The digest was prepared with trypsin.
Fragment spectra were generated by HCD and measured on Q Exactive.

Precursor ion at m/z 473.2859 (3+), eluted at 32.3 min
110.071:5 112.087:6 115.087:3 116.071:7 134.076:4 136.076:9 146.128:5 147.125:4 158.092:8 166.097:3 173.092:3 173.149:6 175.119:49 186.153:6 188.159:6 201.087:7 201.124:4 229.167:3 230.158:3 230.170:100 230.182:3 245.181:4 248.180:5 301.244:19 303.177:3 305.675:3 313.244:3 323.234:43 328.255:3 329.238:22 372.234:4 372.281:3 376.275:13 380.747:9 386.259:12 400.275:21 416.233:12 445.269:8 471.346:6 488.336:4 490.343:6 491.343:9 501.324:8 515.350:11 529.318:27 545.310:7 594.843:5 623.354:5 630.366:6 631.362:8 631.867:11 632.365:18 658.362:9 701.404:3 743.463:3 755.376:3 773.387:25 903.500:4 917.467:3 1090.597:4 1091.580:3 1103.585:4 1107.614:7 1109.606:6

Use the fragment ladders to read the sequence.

Neutral precursor mass: 1416.836 Da, from m/z 473.2859 at charge 3+.

Take a proton (1.007) as the start and read the b series from the N-terminus:
b1 329.238: +328.231 = V with the terminal +229.16
b2 400.275: +71.037 = A
b3 529.318: +129.043 = E
b4 658.362: +129.044 = E
b5 773.387: +115.025 = D
Delta mass, final b ion to full peptide (MH+ minus water): 626.45 = a stretch of undetermined residues

Combined: [TMT6plex]-VAEED{626.45}. These steps give only the mass of each gap.

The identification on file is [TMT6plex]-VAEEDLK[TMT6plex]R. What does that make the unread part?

The gap of 626.45 is LK[TMT6plex]R, calculated 626.443.
Calculated mass 1416.834 Da; observed 1416.836 Da.

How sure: secure
Assignments: tag ion = 230.170, y_1 = 175.119, y_3++ = 323.234, b_3 = 529.318, b_5 = 773.387, b_1 = 329.238, b_2 = 400.275, a_1 = 301.244, y_2-NH3 = 515.350, b_4 = 658.362, y_4++ = 380.747, y_1-NH3 = 158.092, y_5++ = 445.269, a_3 = 501.324, int AE = 201.087, y_7++ = 545.310, a_4 = 630.366, Imm-R-NH3 = 112.087, int LK[TMT6plex] = 471.346, y_4-NH3++ = 372.234, b_5-H2O = 755.376, a_2 = 372.281, int AE-CO = 173.092, y_4-NH3 = 743.463